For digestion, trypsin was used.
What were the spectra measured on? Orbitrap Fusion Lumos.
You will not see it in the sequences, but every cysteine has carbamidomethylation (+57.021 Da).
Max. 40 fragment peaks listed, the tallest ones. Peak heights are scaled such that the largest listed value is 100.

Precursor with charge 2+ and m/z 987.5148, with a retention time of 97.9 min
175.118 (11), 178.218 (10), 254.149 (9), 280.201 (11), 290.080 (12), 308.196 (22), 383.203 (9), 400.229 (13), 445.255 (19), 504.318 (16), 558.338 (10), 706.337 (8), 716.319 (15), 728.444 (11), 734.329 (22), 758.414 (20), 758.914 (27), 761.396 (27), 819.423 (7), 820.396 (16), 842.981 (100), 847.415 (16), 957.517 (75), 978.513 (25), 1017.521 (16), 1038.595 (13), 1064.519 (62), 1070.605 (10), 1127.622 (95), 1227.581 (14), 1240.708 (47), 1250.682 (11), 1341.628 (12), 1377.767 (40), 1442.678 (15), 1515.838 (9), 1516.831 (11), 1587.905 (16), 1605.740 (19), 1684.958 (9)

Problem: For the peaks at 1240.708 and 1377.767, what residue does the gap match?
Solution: A gap of 137.059 fits histidine (H), residue mass 137.059.

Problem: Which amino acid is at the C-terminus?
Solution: Arginine, symbol R.

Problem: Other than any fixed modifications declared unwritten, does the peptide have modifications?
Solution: No, there is none to report.

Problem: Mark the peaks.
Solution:
175.118 y1 +R
400.229 y3 +PQ
761.396 y6 +PTY
957.517 y8 +PV
1070.605 y9 +L
1127.622 y10 +G
1240.708 y11 +I
1377.767 y12 +H
1587.905 y14 +PI
1684.958 y15 +P
842.981 y15(2+)
290.080 b2 +EC
734.329 b6
847.415 b7 +I
1017.521 b9 +GL
383.203 y3-NH3
716.319 b6-H2O
706.337 a6
819.423 a7
978.513 precursor-H2O(2+)
308.196 int(PPI)
445.255 int(PPIH)
558.338 int(PPIHI)

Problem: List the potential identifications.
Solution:
- ECPPIHIGLPVPTYPQR, 0.99

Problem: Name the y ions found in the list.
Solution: y1, y3, y6, y8, y9, y10, y11, y12, y14 and y15.

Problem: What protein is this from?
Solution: Electrogenic sodium bicarbonate cotransporter 4 (SLC4A5, Q9BY07), residues 27 to 43.